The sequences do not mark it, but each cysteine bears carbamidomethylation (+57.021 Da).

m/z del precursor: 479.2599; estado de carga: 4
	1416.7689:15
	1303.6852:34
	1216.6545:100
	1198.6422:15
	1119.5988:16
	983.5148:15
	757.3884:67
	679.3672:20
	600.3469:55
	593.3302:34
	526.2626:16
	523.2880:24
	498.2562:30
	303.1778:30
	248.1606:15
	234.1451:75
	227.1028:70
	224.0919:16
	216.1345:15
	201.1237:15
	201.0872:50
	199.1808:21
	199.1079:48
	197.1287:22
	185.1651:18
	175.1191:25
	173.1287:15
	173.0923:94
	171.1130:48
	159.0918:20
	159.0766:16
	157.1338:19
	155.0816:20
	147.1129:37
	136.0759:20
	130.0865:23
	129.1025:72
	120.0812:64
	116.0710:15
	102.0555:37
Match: LGTPELSPTERKELESK
Estimated probability: 0.90
Mods: none; Chemical formula: C82H140N22O30; Calculated monoisotopic mass: 1913.0106 Da; Bonds covered: 7 of 16; Neutral mass: 1913.010 Da; Stretches of unproven order: L1-G2, T3-E5, T9-E15
Fragment matches:
	1416.7689:15 = y12
	1303.6852:34 = y11
	1216.6545:100 = y10
	1198.6422:15 = y10-18
	1119.5988:16 = y9
	983.5148:15 = n/a
	757.3884:67 = n/a
	679.3672:20 = n/a
	600.3469:55 = n/a
	593.3302:34 = b6-18
	526.2626:16 = n/a
	523.2880:24 = n/a
	498.2562:30 = b5
	303.1778:30 = n/a
	248.1606:15 = n/a
	234.1451:75 = y2
	227.1028:70 = n/a
	224.0919:16 = n/a
	216.1345:15 = y2-18
	201.1237:15 = n/a
	201.0872:50 = n/a
	199.1808:21 = n/a
	199.1079:48 = n/a
	197.1287:22 = n/a
	185.1651:18 = n/a
	175.1191:25 = n/a
	173.1287:15 = n/a
	173.0923:94 = y3-18^2
	171.1130:48 = b2
	159.0918:20 = n/a
	159.0766:16 = n/a
	157.1338:19 = n/a
	155.0816:20 = n/a
	147.1129:37 = y1
	136.0759:20 = n/a
	130.0865:23 = y1-17
	129.1025:72 = y1-18
	120.0812:64 = n/a
	116.0710:15 = n/a
	102.0555:37 = E immonium

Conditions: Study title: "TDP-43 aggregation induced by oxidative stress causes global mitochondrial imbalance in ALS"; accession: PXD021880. The sample was prepared from Mus musculus. The sample was digested using trypsin. Instrument for these spectra: Q Exactive HF. Fragment m/z values are singly charged equivalents where a charge could be assigned, and as recorded otherwise.